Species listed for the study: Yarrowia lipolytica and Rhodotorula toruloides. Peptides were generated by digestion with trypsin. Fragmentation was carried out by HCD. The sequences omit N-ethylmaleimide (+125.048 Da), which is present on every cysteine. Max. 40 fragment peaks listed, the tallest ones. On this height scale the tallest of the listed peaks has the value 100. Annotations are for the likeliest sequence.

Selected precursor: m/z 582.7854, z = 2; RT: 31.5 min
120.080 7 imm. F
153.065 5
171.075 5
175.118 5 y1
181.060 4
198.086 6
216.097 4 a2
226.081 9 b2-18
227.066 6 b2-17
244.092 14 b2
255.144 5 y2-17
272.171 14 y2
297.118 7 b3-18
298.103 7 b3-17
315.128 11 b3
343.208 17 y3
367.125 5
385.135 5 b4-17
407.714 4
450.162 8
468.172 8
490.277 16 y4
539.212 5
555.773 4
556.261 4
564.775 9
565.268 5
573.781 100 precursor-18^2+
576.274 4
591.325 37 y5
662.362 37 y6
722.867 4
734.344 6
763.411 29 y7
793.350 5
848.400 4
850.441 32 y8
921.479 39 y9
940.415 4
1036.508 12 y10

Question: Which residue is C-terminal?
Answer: R, that is, arginine.

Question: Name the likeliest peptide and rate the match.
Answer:
#1 QDASTATFAPR (99%)
Probable co-eluting peptide: GRETYEGFAGTSDGAAR (3+, m/z 582.27): y6 576.27, y8 734.34, b7 793.35, b8 940.42